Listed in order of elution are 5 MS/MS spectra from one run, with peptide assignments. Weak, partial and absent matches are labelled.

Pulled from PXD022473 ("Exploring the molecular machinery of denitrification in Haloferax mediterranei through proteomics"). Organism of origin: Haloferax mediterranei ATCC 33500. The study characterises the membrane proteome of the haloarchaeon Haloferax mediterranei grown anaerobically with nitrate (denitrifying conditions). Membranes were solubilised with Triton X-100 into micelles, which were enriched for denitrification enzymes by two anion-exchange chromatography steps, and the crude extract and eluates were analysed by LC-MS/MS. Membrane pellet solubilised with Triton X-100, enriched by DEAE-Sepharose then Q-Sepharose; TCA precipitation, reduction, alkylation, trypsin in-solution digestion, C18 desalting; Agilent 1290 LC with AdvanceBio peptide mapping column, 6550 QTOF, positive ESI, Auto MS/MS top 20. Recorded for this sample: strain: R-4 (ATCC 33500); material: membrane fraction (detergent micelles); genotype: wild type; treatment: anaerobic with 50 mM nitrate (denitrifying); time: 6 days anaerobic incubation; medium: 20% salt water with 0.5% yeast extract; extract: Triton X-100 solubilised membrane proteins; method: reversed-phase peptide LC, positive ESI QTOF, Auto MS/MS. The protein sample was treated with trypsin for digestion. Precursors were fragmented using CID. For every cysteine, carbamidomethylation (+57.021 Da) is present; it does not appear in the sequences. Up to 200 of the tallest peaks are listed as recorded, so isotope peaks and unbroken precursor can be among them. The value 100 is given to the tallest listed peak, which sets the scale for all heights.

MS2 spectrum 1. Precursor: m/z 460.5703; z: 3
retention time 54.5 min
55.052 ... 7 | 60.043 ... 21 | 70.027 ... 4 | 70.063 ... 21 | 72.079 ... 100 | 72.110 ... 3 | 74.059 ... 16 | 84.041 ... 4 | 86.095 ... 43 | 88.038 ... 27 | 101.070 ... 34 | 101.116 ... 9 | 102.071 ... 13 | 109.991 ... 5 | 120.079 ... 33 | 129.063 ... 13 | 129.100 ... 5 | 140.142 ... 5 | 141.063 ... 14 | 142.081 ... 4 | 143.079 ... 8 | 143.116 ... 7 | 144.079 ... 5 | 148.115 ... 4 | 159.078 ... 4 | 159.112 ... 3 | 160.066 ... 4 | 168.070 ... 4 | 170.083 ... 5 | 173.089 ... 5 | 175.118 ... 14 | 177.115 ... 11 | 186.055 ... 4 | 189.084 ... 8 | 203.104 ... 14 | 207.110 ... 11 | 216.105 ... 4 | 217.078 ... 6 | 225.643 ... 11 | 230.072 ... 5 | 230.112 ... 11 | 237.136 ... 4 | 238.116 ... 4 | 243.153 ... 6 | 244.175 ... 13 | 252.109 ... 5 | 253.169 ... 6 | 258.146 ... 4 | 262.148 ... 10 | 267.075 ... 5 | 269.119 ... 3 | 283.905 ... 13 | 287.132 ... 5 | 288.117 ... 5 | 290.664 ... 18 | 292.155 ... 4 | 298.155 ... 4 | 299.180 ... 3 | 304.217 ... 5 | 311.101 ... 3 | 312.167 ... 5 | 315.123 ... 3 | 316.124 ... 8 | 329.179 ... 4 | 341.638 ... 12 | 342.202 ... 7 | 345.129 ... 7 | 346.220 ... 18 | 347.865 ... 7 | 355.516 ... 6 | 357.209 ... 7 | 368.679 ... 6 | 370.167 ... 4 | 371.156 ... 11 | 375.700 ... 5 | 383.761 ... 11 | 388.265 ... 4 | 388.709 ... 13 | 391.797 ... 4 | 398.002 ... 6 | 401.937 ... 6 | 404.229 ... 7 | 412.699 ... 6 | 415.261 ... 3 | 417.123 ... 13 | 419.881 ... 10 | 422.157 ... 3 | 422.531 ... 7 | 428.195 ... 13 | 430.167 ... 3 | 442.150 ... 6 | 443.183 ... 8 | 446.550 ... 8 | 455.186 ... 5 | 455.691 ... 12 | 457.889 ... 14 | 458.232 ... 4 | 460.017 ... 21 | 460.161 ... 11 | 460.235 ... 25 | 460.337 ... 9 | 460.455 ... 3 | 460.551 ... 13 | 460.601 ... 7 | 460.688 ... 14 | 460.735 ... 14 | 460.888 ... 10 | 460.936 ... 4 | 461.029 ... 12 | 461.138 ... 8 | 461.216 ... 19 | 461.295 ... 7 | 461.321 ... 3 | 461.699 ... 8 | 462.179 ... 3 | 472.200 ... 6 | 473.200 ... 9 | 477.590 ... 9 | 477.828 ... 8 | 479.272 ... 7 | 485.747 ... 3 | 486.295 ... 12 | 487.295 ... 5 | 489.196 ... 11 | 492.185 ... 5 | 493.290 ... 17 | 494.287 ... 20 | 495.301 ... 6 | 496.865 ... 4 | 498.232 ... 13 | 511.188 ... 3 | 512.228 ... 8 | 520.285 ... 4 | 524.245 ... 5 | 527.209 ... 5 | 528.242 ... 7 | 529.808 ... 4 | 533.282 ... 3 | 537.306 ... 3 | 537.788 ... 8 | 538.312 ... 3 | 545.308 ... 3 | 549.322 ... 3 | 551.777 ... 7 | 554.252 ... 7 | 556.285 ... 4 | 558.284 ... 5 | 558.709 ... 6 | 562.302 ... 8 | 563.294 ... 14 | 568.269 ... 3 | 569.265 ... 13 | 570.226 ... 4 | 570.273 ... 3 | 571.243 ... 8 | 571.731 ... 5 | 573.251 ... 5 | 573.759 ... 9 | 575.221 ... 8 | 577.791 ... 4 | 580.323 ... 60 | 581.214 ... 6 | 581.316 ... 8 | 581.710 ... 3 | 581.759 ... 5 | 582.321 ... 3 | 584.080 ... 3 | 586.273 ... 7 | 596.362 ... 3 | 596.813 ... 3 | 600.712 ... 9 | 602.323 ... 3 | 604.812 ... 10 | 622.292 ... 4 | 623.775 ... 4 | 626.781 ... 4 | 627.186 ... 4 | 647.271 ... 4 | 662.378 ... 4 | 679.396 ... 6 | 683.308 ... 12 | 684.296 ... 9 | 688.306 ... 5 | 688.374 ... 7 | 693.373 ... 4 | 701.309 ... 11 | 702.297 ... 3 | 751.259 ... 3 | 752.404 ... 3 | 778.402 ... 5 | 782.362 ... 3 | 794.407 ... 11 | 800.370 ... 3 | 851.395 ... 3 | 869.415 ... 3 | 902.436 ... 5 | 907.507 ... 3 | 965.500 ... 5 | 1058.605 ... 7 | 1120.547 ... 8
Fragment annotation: 72.079 is imm V | 580.323 is y4 | 86.095 is imm L/I | 101.070 is a2 | 120.079 is imm F | 290.664 is y4^2 | 346.220 is y2 | 493.290 is y3 | 74.059 is imm T | 563.294 is y4-NH3 | 175.118 is y1 | 388.709 is y6-H2O^2 | 129.063 is b2 | 683.308 is b8-H2O | 230.112 is b3 | 701.309 is b8 | 794.407 is y6 | 473.200 is b6 | 562.302 is y4-H2O | 586.273 is b7 | 679.396 is y5 | 558.284 is a7 | 455.186 is b6-H2O | 288.117 is internal ATD | 782.362 is b9-H2O | 869.415 is b10-H2O | 907.507 is y7 | 800.370 is b9 | 568.269 is b7-H2O
Best match: GATDAGLDVSFK[+43.0058]R
Est. probability: 0.90
Not ruled out: none close

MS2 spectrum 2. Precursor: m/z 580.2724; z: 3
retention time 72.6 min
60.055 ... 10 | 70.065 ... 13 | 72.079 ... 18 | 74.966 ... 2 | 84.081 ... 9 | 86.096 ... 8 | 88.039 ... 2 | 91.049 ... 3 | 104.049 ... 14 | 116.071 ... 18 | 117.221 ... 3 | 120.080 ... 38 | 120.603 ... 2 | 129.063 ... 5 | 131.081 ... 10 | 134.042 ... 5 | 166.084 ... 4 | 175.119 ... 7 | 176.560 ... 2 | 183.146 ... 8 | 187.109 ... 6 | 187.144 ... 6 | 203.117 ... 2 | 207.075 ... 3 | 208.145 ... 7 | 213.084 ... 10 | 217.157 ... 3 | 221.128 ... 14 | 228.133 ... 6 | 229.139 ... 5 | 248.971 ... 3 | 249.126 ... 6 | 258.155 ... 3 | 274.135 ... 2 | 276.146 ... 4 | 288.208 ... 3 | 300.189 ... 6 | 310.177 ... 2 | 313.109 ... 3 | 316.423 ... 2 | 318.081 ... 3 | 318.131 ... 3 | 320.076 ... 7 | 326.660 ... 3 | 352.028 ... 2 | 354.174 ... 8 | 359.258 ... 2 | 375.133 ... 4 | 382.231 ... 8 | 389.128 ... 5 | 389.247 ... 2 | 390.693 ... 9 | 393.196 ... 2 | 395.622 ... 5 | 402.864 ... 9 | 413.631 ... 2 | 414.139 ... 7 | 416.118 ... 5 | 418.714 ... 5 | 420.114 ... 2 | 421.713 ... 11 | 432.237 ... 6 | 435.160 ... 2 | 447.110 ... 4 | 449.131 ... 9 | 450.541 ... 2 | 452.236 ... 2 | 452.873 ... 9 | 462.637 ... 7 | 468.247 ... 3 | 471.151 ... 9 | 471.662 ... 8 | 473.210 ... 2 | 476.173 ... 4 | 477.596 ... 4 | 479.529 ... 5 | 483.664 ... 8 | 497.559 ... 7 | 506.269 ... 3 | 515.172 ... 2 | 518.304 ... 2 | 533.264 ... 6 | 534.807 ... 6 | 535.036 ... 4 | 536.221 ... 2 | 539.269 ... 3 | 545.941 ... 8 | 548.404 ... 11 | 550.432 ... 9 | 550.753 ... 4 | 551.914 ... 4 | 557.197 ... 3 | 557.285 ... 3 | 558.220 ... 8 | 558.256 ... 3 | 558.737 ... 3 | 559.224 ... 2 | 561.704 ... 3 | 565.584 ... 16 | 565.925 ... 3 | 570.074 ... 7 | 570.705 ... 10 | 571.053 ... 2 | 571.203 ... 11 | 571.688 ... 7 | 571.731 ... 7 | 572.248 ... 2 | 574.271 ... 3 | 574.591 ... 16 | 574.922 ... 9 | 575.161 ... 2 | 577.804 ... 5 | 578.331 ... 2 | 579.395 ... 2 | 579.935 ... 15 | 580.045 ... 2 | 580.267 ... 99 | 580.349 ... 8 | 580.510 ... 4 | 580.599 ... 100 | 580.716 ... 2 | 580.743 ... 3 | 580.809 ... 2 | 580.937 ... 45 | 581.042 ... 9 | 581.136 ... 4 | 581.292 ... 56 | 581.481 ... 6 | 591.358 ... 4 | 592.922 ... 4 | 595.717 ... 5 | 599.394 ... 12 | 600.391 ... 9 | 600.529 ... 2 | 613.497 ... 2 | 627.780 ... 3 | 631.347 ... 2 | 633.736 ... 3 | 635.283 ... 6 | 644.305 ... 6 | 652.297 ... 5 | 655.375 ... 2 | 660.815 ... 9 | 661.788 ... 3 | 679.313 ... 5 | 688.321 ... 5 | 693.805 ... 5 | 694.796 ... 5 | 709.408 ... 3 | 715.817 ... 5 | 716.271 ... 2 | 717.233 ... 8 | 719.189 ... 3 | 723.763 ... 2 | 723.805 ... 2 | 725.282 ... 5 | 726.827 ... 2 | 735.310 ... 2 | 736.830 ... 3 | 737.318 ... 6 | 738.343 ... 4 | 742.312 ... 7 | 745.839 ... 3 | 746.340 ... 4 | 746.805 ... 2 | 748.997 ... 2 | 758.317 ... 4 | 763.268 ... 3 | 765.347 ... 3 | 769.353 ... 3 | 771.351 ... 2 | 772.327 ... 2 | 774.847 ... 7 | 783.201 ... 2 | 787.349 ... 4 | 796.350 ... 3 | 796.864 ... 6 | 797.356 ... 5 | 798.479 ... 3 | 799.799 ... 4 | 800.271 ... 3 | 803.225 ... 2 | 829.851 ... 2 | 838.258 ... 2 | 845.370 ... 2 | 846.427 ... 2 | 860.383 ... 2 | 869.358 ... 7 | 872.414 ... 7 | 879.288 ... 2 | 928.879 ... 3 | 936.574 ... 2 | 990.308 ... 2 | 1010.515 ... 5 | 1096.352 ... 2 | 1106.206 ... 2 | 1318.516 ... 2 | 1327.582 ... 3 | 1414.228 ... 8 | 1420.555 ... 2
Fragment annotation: none made
Best match: no confident match

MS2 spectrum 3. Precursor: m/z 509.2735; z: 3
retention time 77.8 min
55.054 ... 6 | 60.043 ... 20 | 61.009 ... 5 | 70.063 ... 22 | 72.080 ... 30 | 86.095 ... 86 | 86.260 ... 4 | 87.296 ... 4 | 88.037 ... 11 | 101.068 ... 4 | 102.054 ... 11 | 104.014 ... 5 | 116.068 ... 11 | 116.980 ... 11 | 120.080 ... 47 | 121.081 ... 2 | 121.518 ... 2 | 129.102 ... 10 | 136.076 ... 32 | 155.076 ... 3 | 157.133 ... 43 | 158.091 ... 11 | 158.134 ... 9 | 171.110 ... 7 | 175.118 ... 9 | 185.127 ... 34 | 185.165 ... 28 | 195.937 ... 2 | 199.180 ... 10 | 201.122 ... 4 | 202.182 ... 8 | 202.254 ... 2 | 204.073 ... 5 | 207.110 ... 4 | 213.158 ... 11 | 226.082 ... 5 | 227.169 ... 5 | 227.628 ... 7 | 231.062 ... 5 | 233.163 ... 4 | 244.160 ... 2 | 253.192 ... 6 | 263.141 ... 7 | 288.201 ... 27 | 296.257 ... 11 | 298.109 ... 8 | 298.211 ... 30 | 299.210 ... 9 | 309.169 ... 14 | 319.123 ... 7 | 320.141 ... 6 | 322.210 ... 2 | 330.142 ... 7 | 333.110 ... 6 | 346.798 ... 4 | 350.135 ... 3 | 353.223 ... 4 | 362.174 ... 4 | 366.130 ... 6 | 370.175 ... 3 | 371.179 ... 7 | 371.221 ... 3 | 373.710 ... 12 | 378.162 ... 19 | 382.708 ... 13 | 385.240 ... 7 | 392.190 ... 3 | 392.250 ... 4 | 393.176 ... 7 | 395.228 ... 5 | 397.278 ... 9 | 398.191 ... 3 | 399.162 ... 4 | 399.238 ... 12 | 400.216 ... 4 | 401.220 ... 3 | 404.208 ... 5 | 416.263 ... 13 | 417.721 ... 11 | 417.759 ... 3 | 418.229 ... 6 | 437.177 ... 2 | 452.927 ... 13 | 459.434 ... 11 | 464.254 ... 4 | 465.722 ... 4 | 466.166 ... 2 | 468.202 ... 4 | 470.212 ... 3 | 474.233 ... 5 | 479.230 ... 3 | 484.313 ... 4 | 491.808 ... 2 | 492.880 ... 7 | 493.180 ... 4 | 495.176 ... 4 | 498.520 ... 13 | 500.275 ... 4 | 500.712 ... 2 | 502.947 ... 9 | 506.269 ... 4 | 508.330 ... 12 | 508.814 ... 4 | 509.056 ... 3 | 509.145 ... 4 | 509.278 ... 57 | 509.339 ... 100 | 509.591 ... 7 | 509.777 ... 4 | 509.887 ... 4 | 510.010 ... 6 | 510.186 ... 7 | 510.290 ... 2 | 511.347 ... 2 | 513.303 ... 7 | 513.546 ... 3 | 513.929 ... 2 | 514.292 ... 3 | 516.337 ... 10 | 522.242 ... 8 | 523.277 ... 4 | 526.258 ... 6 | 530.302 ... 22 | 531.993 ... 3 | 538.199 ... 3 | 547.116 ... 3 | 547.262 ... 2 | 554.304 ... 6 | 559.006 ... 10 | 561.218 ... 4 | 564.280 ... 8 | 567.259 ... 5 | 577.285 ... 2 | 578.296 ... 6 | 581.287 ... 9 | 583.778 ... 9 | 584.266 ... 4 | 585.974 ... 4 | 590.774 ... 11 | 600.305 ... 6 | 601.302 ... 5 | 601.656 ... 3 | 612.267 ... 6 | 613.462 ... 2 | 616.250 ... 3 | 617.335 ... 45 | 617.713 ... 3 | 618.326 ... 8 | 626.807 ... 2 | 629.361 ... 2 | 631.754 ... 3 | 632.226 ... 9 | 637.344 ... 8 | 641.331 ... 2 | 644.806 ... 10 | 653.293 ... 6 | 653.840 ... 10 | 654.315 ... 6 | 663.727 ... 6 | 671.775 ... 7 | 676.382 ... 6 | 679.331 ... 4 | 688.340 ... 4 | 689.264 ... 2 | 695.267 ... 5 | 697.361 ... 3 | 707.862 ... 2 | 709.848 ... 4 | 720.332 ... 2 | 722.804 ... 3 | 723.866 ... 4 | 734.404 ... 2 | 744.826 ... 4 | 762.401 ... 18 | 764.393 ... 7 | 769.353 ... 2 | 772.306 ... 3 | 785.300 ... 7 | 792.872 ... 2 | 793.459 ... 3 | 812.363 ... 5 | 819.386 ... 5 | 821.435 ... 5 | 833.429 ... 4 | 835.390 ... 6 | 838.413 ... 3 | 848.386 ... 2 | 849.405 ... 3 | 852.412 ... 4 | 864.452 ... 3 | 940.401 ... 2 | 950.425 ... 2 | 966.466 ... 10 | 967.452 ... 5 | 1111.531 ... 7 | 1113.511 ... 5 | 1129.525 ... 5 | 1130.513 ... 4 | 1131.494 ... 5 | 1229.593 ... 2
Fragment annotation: 86.095 is imm L/I | 120.080 is imm F | 617.335 is y5 | 157.133 is a2 | 185.127 is b2 | 136.076 is imm Y | 72.080 is imm V | 298.211 is b3 | 185.165 is internal LV-CO | 288.201 is y2 | 530.302 is y4 | 378.162 is internal VYD | 762.401 is b7 | 309.169 is y5^2 | 382.708 is y6^2 | 416.263 is y3 | 399.238 is y3-NH3 | 213.158 is internal LV | 158.091 is y1-NH3 | 966.466 is y8 | 175.118 is y1 | 397.278 is b4 | 764.393 is y6 | 330.142 is internal SNQ | 600.305 is y5-NH3 | 366.130 is internal YDS | 1129.525 is y9 | 833.429 is y7-H2O | 350.135 is internal DSF | 734.404 is a7
Best match: ALLVYDSFSNQLR
Est. probability: 0.99
Not ruled out: none close

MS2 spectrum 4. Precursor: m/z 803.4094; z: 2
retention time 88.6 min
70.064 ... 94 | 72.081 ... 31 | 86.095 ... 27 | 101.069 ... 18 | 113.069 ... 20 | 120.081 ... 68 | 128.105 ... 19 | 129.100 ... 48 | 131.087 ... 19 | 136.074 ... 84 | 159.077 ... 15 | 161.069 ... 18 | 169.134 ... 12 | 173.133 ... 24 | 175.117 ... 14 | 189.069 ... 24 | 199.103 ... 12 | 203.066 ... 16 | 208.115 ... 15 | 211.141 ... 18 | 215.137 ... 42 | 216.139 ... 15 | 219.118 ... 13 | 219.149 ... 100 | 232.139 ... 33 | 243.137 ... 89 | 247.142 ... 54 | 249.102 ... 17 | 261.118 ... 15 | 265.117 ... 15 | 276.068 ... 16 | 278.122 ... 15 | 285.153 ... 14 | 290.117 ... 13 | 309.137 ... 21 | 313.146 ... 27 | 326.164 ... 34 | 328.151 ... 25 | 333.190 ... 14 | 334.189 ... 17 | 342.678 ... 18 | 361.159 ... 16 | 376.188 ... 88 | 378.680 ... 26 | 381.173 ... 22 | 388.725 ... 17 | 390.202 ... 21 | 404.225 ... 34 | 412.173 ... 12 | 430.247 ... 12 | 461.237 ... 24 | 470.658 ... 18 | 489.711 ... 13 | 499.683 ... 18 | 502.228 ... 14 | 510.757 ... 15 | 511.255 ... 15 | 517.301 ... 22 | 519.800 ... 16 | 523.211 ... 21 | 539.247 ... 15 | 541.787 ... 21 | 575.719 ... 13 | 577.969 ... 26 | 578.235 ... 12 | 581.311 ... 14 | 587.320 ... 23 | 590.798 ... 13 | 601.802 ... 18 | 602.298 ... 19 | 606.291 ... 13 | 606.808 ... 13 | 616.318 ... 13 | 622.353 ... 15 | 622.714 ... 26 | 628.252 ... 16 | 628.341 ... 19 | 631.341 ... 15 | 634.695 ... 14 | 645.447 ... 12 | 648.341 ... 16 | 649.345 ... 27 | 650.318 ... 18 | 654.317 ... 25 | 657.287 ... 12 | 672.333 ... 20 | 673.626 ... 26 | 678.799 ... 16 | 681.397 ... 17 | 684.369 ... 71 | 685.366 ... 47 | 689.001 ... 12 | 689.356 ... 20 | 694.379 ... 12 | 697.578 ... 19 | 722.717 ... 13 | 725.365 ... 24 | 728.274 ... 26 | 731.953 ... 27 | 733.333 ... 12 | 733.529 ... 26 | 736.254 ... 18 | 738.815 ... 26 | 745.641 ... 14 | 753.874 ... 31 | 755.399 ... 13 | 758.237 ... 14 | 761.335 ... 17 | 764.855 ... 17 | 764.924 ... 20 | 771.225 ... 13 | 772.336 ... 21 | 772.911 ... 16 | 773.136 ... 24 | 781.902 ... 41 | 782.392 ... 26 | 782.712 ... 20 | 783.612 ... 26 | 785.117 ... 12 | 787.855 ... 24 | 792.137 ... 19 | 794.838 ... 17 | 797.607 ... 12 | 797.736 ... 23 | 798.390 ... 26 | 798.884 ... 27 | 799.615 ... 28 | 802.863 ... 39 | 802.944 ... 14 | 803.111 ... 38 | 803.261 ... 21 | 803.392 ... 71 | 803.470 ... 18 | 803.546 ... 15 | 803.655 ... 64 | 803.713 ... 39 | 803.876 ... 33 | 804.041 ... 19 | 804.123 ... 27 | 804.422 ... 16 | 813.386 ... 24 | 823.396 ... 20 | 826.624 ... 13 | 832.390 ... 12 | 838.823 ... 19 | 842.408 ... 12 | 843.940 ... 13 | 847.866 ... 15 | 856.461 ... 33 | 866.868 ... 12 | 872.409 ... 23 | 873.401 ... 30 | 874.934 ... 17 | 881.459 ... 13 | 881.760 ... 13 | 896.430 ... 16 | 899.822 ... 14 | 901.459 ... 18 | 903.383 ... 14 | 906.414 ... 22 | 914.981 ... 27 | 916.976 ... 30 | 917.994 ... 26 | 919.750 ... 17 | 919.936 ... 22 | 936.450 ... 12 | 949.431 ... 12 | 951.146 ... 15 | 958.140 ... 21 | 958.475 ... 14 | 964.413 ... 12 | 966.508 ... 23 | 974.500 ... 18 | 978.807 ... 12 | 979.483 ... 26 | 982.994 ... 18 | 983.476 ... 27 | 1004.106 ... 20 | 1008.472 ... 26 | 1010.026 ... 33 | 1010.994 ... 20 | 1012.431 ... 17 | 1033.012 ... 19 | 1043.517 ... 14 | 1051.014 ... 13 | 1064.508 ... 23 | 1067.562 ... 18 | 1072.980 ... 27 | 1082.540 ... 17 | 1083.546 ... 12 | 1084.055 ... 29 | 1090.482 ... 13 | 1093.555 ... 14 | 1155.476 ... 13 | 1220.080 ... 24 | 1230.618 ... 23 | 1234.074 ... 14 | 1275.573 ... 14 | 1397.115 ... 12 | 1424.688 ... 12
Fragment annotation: 219.149 is a2 | 376.188 is b3 | 136.074 is imm Y | 120.081 is imm F | 247.142 is b2 | 404.225 is y4 | 232.139 is y2 | 72.081 is imm V | 753.874 is y12^2 | 86.095 is imm L/I | 966.508 is y8 | 1230.618 is y10 | 517.301 is y5 | 601.802 is b9^2 | 1067.562 is y9 | 648.341 is y6 | 511.255 is a4 | 539.247 is b4 | 333.190 is y3 | 958.475 is b7 | 175.117 is y1 | 606.808 is y10-H2O^2
Best match: VFEYTFK[+43.0058]MLATGR
Est. probability: 0.85
Not ruled out: another sequence or form 0.15

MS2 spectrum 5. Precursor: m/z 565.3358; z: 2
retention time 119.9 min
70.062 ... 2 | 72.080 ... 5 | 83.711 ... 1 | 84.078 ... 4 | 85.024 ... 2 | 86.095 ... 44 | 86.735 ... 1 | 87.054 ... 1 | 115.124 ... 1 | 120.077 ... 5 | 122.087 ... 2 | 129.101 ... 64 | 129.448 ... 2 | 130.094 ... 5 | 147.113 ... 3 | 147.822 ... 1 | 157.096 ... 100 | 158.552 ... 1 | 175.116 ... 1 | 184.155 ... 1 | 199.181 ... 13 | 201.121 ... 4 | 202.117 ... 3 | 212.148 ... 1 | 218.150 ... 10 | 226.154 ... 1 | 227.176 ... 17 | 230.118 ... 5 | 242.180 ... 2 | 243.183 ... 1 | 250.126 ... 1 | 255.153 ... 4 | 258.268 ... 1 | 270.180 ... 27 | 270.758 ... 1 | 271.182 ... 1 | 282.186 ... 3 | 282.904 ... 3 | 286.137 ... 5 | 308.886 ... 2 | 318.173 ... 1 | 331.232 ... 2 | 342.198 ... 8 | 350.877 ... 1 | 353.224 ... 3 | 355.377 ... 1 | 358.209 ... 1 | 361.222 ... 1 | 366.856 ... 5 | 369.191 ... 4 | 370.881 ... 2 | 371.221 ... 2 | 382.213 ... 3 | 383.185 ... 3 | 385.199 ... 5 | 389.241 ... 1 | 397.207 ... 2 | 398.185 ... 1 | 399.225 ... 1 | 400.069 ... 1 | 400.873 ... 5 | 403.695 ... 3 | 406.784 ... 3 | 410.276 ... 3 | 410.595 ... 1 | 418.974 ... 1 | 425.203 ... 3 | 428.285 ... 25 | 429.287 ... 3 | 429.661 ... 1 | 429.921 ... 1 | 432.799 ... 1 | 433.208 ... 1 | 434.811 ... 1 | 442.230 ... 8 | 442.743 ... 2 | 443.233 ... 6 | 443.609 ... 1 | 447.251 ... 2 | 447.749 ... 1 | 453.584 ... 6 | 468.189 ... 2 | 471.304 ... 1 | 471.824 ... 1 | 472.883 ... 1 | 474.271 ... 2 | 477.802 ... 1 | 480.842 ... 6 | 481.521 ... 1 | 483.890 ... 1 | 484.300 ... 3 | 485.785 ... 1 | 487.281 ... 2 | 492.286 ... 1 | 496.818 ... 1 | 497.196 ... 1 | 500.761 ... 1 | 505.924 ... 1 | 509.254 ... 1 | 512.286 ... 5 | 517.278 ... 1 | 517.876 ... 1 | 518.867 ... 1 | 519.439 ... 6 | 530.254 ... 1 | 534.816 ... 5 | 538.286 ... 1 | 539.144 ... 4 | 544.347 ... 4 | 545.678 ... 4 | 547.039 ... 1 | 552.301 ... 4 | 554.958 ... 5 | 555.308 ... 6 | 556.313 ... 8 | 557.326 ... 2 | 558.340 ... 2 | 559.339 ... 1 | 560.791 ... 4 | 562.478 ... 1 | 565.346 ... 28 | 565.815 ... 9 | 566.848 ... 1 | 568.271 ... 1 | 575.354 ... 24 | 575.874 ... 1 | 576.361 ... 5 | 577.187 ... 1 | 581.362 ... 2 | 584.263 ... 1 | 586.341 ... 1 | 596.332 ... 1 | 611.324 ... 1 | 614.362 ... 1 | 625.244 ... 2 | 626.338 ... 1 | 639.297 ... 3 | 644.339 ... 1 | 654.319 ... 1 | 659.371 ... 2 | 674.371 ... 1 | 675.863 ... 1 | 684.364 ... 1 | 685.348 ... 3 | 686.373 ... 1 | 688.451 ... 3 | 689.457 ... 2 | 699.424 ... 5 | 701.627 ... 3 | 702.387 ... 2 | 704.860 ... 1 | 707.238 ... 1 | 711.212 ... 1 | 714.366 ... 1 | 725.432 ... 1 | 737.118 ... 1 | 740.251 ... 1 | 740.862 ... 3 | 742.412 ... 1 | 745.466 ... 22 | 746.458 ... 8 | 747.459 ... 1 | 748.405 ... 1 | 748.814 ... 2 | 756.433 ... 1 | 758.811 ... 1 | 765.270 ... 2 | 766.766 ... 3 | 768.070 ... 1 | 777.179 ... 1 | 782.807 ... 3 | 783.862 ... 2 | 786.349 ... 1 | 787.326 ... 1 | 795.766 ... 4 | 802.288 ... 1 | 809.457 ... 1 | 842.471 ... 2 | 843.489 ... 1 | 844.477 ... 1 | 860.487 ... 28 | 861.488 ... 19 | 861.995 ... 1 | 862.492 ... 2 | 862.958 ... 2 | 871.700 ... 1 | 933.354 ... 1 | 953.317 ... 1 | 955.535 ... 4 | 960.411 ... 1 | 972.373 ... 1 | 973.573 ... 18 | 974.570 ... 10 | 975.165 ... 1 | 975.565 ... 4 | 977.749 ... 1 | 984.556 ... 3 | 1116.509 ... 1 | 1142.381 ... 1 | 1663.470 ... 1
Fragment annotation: 157.096 is b1 | 129.101 is a1 | 86.095 is imm L/I | 860.487 is y8 | 270.180 is b2 | 428.285 is y4 | 575.354 is y5 | 745.466 is y7 | 861.488 is y8 iso1 | 973.573 is y9 | 218.150 is y2 | 974.570 is y9 iso1 | 442.230 is b4 | 555.308 is b5 | 286.137 is internal LDG | 576.361 is y5 iso1 | 201.121 is y2-NH3 | 975.565 is y9 iso2 | 429.287 is y4 iso1 | 688.451 is y6 | 147.113 is y1 | 410.276 is y4-H2O | 862.492 is y8 iso2 | 487.281 is y9^2 | 70.062 is imm P | 689.457 is y6 iso1 | 842.471 is y8-H2O | 702.387 is b6 | 331.232 is y3 | 684.364 is b6-H2O | 433.208 is internal DGLF | 399.225 is internal LDGL | 271.182 is b2 iso1
Best match: [+43.0058]-ILDGLFPIAK
Est. probability: 0.85
Not ruled out: another sequence or form 0.15